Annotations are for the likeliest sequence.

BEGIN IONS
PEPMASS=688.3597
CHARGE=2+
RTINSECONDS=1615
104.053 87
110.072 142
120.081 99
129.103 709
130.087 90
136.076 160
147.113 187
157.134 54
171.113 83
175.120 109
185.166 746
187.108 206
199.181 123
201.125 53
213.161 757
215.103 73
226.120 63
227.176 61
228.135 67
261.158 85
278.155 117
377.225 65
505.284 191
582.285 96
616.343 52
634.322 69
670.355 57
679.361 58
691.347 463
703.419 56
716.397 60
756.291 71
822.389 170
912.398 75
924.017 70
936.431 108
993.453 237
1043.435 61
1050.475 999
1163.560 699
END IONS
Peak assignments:
1050.475	y11
213.161	b2
185.166	a2
129.103	y1-H2O
1163.560	y12
691.347	y7
993.453	y10
505.284	y5
147.113	y1
822.389	y8
199.181	internal LL-CO
278.155	y2
936.431	y9
582.285	y12^2
130.087	y1-NH3
104.053	immonium M
171.113	internal LG
634.322	y6
228.135	internal LGG
377.225	y3
227.176	internal LL
679.361	prec-H2O^2
What it could be:
- VLLGGNMGEGAVMK - 0.99
Theoretical neutral mass: 1374.6999 Da
Precursor error: +3.6 ppm
Cleavages seen: 11 of 13
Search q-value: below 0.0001
Source protein: MTH1175-like domain family protein (DVU_0241, Q72FH2)
Organism: Nitratidesulfovibrio vulgaris
Precursor neutral mass: 1374.705 Da
Order not shown by the fragments: V1-L2, G10-A11

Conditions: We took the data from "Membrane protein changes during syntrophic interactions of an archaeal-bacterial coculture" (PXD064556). Organisms in this study: Nitratidesulfovibrio vulgaris str. Hildenborough and Methanococcus maripaludis S2. Sample conditions: material: whole cells; medium: CCMA medium, anaerobic, 37 °C; time: stationary phase. Peptides were produced with trypsin as the protease. Tandem mass spectra were obtained on Orbitrap Exploris 480 by means of HCD fragmentation.